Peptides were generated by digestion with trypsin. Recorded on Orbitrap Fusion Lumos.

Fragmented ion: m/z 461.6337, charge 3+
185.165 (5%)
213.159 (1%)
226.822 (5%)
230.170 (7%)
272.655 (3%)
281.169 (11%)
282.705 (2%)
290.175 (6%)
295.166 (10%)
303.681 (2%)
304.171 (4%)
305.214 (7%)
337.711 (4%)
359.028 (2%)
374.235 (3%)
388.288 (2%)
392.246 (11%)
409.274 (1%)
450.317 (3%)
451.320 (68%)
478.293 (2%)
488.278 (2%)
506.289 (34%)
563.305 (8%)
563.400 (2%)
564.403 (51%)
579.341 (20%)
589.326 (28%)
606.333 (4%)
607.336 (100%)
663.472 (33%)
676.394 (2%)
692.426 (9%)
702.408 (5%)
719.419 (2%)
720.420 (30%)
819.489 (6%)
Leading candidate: [+304.2071]-SNTIVLK[+304.2071], 99%
Modified residues: a TMTpro tag on the N-terminus and a TMTpro tag on K7
Molecular formula: C50[13C]14H113N11[15N]4O17
Calculated monoisotopic mass: 1381.8790 Da
Explained intensity: 84%
Neutral mass: 1381.879 Da
Residues the ladder does not order: none
Assignments: 185.17 is IV-CO internal; 213.16 is IV internal; 282.71 is y2++; 305.21 is intact tag; 392.25 is b1; 451.32 is y1; 478.29 is a2; 488.28 is b2-H2O; 506.29 is b2; 564.40 is y2; 579.34 is a3; 589.33 is b3-H2O; 607.34 is b3; 663.47 is y3; 692.43 is a4; 702.41 is b4-H2O; 720.42 is b4; 819.49 is b5